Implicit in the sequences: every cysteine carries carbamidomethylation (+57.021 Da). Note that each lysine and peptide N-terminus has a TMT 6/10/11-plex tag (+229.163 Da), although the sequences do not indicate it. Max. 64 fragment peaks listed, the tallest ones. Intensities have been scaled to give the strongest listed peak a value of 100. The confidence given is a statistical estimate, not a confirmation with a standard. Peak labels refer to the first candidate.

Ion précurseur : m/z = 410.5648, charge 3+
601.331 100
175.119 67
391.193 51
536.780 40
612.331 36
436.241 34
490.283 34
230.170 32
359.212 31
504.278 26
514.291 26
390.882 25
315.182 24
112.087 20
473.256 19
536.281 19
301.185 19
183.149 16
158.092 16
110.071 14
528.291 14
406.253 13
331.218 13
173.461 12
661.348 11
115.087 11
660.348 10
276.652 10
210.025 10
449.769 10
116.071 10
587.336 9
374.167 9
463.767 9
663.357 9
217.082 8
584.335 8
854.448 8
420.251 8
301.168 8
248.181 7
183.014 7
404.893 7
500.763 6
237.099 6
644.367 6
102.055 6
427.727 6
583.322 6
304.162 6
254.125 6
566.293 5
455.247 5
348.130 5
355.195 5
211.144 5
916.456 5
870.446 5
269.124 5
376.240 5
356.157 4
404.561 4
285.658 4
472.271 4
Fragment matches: 601.331 y5, 175.119 y1, 391.193 y3, 612.331 b3-NH3, 436.241 y7^2, 230.170 tag ion, 359.212 b1, 504.278 y4, 315.182 b3^2, 112.087 Imm-R-NH3, 473.256 b2, 183.149 PI-CO internal, 158.092 y1-NH3, 528.291 b7^2, 331.218 a1, 374.167 y3-NH3, 463.767 b6^2, 217.082 SE internal, 854.448 y7-NH3, 420.251 b5^2, 301.168 y5^2, 404.893 parent-NH3^3, 102.055 Imm-E, 427.727 y7-NH3^2, 583.322 y5-H2O, 304.162 y2, 455.247 b2-H2O, 355.195 b4-NH3^2, 211.144 PI internal, 404.561 parent-H2O^3
Proposed sequence: ENRPISER
Assignment confidence: confident
Mods: only the fixed ones
Formula: C48[13C]4H89N16[15N]O17
Calculated mass: 1228.6727 Da
Precursor error: -0.1 ppm
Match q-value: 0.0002
From protein: Dedicator of cytokinesis protein 4 (DOCK4, Q8N1I0)
Position in protein: 229-236
Protein's organism: Homo sapiens
Observed mass: 1228.673 Da
Order not shown by the fragments: none

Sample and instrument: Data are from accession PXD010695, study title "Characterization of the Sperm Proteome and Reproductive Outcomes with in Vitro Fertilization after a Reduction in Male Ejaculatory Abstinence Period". Material from Homo sapiens was analysed. Sample conditions: material: sperm from semen; clinical group: normal. Protease used: trypsin. Acquisition details: instrument Orbitrap Fusion, fragmentation HCD.